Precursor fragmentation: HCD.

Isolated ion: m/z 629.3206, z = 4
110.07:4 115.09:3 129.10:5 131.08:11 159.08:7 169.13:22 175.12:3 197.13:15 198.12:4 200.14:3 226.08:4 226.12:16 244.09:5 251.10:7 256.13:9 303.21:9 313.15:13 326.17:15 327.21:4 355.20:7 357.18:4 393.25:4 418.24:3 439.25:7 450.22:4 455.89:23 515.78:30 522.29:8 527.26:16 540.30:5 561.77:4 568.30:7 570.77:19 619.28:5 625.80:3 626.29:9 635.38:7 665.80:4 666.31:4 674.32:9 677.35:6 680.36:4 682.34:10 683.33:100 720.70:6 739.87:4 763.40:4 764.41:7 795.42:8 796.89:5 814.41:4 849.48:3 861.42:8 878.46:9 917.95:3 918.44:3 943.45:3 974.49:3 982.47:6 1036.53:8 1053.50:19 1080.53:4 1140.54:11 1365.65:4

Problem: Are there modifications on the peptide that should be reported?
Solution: No reportable modification.

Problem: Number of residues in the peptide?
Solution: The peptide has 23 residues.

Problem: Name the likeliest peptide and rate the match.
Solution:
  SAPVPVEIENLPQSPGTDQHDRK 99%

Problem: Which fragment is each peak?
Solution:
imm. H: 110.07
y1-H2O+: 129.10
a2+: 131.08
b2+: 159.08
internal-PV-CO: 169.13
internal-PV: 197.13
internal-PQ-CO: 198.12
internal-EN-H2O: 226.08
internal-PQ: 226.12
internal-EN: 244.09
b3+: 256.13
y2+: 303.21
internal-PQS: 313.15
internal-PVE: 326.17
b4+: 355.20
internal-IEN: 357.18
internal-PVPV: 393.25
y3+: 418.24
internal-PVEI: 439.25
y7++: 450.22
y12+++: 455.89
internal-PVPVE: 522.29
y9++: 527.26
y10-H2O++: 561.77
internal-PVEIE: 568.30
y10++: 570.77
y11-H2O++: 625.80
y11-NH3++: 626.29
y12-H2O++: 674.32
b7+: 680.36
internal-PVEIEN: 682.34
y12++: 683.33
y19+++: 720.70
y13++: 739.87
y14++: 796.89
y15++: 861.42
y16++: 917.95
y17++: 982.47
b10+: 1036.53
y9+: 1053.50
y19++: 1080.53
y10+: 1140.54
y12+: 1365.65